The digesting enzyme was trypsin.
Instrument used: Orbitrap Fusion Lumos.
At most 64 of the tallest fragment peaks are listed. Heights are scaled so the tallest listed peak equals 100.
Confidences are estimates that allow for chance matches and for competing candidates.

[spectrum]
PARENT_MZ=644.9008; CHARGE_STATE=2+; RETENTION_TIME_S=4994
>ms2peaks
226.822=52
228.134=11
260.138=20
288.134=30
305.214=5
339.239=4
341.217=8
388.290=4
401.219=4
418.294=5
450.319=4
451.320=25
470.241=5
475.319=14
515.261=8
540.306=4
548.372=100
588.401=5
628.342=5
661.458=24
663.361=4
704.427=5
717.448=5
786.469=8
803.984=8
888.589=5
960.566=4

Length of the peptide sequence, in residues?
Its length is 8 residues.

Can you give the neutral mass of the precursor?
Evaluating 2 × (m/z − 1.00728) gives 1287.787 Da.

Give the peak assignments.
451.320 is y1, 548.372 is y2, 661.458 is y3, 888.589 is y5, 288.134 is b2, 401.219 is b3, 515.261 is b4, 628.342 is b5, 260.138 is a2, 228.134 is internal-LN, 341.217 is internal-LNI, 305.214 is intact tag

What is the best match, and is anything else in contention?
TWLNILPK(tmtpro), very strong, 99%

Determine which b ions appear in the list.
b2, b3, b4 and b5.